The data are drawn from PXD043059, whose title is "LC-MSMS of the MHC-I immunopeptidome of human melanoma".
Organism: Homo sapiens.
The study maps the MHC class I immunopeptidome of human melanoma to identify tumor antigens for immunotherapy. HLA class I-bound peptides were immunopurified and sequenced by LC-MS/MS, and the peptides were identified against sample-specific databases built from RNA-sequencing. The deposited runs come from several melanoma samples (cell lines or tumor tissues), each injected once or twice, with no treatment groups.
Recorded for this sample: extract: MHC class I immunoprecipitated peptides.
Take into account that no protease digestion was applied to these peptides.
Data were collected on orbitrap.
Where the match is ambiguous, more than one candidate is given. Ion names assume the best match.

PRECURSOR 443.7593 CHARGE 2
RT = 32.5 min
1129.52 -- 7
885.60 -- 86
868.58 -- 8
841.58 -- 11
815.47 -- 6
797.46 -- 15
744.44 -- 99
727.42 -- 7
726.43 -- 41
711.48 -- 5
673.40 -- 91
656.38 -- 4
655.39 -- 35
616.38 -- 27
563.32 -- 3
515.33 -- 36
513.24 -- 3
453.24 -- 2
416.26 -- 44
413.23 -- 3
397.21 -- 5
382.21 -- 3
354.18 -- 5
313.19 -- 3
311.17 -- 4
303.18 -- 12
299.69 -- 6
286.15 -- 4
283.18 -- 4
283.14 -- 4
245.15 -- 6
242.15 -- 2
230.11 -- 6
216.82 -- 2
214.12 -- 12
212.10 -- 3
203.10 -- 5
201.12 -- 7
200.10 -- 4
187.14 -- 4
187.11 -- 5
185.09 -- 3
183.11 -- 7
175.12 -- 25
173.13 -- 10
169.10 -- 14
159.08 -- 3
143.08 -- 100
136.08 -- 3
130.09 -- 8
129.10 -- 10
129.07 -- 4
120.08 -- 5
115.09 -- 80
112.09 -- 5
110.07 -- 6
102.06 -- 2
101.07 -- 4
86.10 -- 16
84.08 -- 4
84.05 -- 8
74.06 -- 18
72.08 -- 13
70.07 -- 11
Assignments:
* 175.12 = y1
* 303.18 = y2
* 416.26 = y3
* 515.33 = y4
* 616.38 = y5
* 673.40 = y6
* 744.44 = y7
* 815.47 = y8
* 143.08 = b2
* 214.12 = b3
* 286.15 = y2-NH3
* 299.69 = y5-H2O^2
* 655.39 = y6-H2O
* 726.43 = y7-H2O
* 797.46 = y8-H2O
* 354.18 = b5-H2O
* 453.24 = b6-H2O
* 115.09 = a2
* 129.07 = int(AG)
* 159.08 = int(GT)
* 173.13 = int(TV-CO)
* 183.11 = int(TV-H2O)
* 200.10 = int(AAG)
* 201.12 = int(TV)
* 212.10 = int(AGT-H2O)
* 230.11 = int(AGT)
* 242.15 = int(LQ)
* 72.08 = Imm-V
* 74.06 = Imm-T
* 84.05 = Imm-Q-NH3
* 86.10 = Imm-L/I
* 101.07 = Imm-Q
* 112.09 = Imm-R-NH3
Assignment: AAAGTVLQR
Estimated confidence: firm
Modifications: none; Precursor mass error: +0.9 ppm; Bonds covered: 8 of 8; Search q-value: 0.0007; Organism: Homo sapiens; Neutral mass: 885.504 Da; Residues the ladder does not order: none